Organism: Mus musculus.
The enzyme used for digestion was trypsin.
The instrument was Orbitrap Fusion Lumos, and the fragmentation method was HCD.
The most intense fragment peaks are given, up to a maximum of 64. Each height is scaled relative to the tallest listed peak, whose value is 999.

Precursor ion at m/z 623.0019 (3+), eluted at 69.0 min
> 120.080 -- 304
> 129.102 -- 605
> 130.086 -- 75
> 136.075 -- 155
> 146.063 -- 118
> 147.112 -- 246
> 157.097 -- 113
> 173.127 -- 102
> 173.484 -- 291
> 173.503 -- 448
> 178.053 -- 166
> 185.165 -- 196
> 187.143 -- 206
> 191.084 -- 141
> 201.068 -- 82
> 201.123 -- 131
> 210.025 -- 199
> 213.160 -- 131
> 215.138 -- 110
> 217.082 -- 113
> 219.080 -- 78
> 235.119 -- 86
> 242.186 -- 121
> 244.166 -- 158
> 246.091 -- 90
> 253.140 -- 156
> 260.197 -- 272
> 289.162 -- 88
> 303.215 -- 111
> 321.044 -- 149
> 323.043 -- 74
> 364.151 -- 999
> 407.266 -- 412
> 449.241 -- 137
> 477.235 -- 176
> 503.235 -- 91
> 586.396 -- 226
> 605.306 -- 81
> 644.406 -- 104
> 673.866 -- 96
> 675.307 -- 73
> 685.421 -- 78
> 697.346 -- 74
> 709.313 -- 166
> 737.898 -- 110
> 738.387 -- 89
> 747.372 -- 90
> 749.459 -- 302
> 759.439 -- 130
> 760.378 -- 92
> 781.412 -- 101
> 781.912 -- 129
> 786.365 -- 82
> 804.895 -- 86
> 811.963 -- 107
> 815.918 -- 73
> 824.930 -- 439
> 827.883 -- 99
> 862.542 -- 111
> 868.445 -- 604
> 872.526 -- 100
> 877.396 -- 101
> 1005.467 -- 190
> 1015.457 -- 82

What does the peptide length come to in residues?
Peptide length = 16 residues.

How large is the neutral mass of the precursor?
1865.984 Da = 3 × (m/z − 1.00728).

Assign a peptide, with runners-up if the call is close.
MNPHQTPAQLYTLKPK
Match confidence: 0.99

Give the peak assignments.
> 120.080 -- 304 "unknown"
> 129.102 -- 605 "y1-H2O"
> 130.086 -- 75 "y1-NH3"
> 136.075 -- 155 "immonium Y"
> 146.063 -- 118 "unknown"
> 147.112 -- 246 "y1"
> 157.097 -- 113 "unknown"
> 173.127 -- 102 "unknown"
> 173.484 -- 291 "unknown"
> 173.503 -- 448 "unknown"
> 178.053 -- 166 "unknown"
> 185.165 -- 196 "unknown"
> 187.143 -- 206 "unknown"
> 191.084 -- 141 "unknown"
> 201.068 -- 82 "unknown"
> 201.123 -- 131 "unknown"
> 210.025 -- 199 "unknown"
> 213.160 -- 131 "unknown"
> 215.138 -- 110 "unknown"
> 217.082 -- 113 "unknown"
> 219.080 -- 78 "unknown"
> 235.119 -- 86 "unknown"
> 242.186 -- 121 "unknown"
> 244.166 -- 158 "y2"
> 246.091 -- 90 "b2"
> 253.140 -- 156 "unknown"
> 260.197 -- 272 "unknown"
> 289.162 -- 88 "unknown"
> 303.215 -- 111 "unknown"
> 321.044 -- 149 "unknown"
> 323.043 -- 74 "unknown"
> 364.151 -- 999 "unknown"
> 407.266 -- 412 "unknown"
> 449.241 -- 137 "unknown"
> 477.235 -- 176 "unknown"
> 503.235 -- 91 "b9^2+"
> 586.396 -- 226 "y5"
> 605.306 -- 81 "unknown"
> 644.406 -- 104 "unknown"
> 673.866 -- 96 "unknown"
> 675.307 -- 73 "unknown"
> 685.421 -- 78 "unknown"
> 697.346 -- 74 "unknown"
> 709.313 -- 166 "b6"
> 737.898 -- 110 "unknown"
> 738.387 -- 89 "unknown"
> 747.372 -- 90 "unknown"
> 749.459 -- 302 "y6"
> 759.439 -- 130 "unknown"
> 760.378 -- 92 "unknown"
> 781.412 -- 101 "unknown"
> 781.912 -- 129 "unknown"
> 786.365 -- 82 "unknown"
> 804.895 -- 86 "unknown"
> 811.963 -- 107 "unknown"
> 815.918 -- 73 "unknown"
> 824.930 -- 439 "unknown"
> 827.883 -- 99 "unknown"
> 862.542 -- 111 "y7"
> 868.445 -- 604 "unknown"
> 872.526 -- 100 "unknown"
> 877.396 -- 101 "b8"
> 1005.467 -- 190 "b9"
> 1015.457 -- 82 "unknown"

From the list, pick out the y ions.
y1, y2, y5, y6 and y7.

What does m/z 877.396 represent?
For m/z 877.396, the assignment is b8: the first 8 residues (MNPHQTPA), charge 1+.